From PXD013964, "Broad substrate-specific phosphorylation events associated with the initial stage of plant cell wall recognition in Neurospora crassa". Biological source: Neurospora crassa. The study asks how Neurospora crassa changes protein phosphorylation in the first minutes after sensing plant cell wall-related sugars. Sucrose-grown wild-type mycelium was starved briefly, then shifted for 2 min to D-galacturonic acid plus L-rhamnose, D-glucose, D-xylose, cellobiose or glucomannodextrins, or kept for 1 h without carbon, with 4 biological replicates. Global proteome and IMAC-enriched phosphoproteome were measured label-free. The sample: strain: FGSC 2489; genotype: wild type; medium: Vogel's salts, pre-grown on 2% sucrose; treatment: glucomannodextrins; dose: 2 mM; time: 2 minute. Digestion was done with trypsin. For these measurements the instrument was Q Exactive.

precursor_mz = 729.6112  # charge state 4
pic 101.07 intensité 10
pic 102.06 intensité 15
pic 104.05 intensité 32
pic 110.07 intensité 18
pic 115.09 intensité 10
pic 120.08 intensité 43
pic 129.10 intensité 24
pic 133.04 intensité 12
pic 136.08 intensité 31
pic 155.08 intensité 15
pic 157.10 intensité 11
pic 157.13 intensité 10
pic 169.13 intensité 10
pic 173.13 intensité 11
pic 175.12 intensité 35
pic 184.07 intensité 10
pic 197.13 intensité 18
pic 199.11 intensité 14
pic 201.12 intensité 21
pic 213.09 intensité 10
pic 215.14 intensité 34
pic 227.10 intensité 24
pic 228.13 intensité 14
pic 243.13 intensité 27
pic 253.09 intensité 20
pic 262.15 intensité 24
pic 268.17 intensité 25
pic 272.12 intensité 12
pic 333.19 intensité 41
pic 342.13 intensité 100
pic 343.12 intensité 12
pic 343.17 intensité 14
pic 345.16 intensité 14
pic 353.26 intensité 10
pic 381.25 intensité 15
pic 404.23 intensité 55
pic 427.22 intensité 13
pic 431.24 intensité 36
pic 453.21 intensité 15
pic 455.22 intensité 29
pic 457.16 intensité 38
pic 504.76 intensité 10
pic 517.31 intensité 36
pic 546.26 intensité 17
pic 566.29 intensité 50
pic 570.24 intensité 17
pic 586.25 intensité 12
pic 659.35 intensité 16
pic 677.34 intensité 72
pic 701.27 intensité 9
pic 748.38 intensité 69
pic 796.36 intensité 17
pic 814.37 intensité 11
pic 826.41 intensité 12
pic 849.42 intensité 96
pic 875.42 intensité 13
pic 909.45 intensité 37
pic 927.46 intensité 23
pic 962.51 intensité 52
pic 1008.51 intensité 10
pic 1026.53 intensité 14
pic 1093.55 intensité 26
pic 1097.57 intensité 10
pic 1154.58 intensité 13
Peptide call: LSLHDPYTVAGVDPEDLMLTAC[Carbamidomethyl]LAASR 99%
Molecular formula: C126H203N33O42S2 | Intensity explained: 77% | Cleavages seen: 17 of 26 | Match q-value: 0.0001 | Protein's organism: Neurospora crassa | Observed mass: 2914.416 Da | Residues whose order the peaks leave open: L1-S2, L3-D5, P6-Y7, V12-L17
Fragment assignments: 342.13 -> internal-DPE, 849.42 -> y_8, 677.34 -> y_6, 748.38 -> y_7, 404.23 -> y_4, 962.51 -> y_9, 566.29 -> b_5, 333.19 -> y_3, 457.16 -> internal-DPED, 909.45 -> b_8-H2O, 517.31 -> y_5, 175.12 -> y_1, 215.14 -> internal-LT, 104.05 -> immonium M, 136.08 -> immonium Y, 455.22 -> internal-PEDL, 1093.55 -> y_10, 227.10 -> internal-PE, 262.15 -> y_2, 129.10 -> internal-GV-CO, 927.46 -> b_8, 201.12 -> b_2, 253.09 -> internal-HD, 197.13 -> internal-LT-H2O, 110.07 -> immonium H, 102.06 -> immonium E, 453.21 -> internal-SLHD, 345.16 -> internal-AC[Carbamidomethyl]L, 1026.53 -> b_9, 199.11 -> internal-PE-CO, 228.13 -> internal-VAG, 1154.58 -> b_11, 586.25 -> internal-PEDLM, 133.04 -> immonium C(cam), 272.12 -> internal-GVD, 826.41 -> b_7, 157.10 -> internal-GV, 173.13 -> a_2, 213.09 -> internal-DP, 1008.51 -> b_9-H2O, 504.76 -> b_9-H2O++, 1097.57 -> b_10